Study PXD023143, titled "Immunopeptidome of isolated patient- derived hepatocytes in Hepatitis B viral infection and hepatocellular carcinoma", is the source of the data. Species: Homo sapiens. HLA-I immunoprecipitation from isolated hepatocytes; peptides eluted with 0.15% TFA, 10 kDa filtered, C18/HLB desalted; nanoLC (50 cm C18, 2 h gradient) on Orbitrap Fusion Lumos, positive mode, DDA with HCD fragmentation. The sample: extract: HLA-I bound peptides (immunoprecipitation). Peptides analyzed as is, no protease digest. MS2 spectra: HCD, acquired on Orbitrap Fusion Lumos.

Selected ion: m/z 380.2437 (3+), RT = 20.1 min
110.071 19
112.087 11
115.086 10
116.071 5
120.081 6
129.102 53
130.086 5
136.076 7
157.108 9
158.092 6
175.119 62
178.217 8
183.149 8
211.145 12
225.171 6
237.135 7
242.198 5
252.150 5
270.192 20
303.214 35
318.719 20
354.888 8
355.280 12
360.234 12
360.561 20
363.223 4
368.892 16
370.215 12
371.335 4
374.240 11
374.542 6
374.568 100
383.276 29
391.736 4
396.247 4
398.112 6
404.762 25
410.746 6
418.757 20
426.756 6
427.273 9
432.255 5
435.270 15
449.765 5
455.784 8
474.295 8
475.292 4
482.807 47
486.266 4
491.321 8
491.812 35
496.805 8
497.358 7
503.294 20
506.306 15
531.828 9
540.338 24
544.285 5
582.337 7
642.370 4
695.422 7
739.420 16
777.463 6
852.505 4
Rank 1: RLLPRAEKR [99%]
Modifications: none
Elemental formula: C49H91N19O12
Share of listed intensity explained: 61%
Backbone bonds with an ion: 7 of 8
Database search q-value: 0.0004
From protein: Heterogeneous nuclear ribonucleoprotein L (HNRNPL, P14866)
Organism: Homo sapiens
Stretches of unproven order: P4-R5
Marked peaks: 112.09: immonium R-NH3, 157.11: y1-H2O, 158.09: y1-NH3, 175.12: y1, 183.15: internal-LP-CO, 211.15: internal-LP, 242.20: a2, 252.15: y4++, 270.19: b2, 303.21: y2, 318.72: b5++, 355.28: a3, 370.22: y6-NH3++, 374.24: precursor-H2O+++, 374.57: precursor-NH3+++, 383.28: b3, 418.76: b7++, 426.76: y7-NH3++, 432.26: y3, 435.27: y7++, 474.30: b8-NH3++, 482.81: b8++, 486.27: y4-NH3, 491.81: y8++, 503.29: y4, 582.34: internal-PRAEK, 642.37: y5-NH3, 739.42: y6-NH3, 852.51: y7-NH3